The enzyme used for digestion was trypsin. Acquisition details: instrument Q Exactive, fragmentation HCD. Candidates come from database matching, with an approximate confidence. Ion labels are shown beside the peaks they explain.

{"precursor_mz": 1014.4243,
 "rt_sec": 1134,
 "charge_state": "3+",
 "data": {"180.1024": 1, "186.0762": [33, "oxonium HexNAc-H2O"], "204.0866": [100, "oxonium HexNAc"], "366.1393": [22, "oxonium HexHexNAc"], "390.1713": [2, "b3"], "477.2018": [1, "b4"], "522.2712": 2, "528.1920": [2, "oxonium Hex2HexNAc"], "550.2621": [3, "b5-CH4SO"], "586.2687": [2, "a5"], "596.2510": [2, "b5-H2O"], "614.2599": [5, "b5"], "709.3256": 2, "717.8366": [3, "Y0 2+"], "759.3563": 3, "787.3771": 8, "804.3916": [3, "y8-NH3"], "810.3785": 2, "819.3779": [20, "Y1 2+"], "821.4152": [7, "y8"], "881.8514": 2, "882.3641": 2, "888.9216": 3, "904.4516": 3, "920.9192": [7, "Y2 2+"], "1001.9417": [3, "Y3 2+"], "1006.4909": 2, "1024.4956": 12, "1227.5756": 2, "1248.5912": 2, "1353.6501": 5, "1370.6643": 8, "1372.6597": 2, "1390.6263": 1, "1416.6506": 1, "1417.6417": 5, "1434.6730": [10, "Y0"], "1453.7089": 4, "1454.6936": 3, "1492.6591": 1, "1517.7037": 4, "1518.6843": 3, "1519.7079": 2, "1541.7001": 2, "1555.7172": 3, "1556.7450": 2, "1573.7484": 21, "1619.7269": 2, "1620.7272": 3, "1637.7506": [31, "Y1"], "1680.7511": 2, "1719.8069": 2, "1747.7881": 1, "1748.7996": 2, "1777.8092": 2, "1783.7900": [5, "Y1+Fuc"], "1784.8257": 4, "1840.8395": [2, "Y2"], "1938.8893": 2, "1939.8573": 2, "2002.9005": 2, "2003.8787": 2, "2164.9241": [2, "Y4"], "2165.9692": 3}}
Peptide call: IM(ox)ESHPN(HexNAc4Hex4Fuc1)GTFSAK 0.90
Modified residues: oxidation on M2 and an N-glycan of composition HexNAc4Hex4Fuc1 on N7; Chemical formula: C123H197N21O65S; Error: +1.1 ppm; Explained intensity: 65%; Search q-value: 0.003; Observed mass: 3040.251 Da; Order taken from the database: I1-E3, P6-K13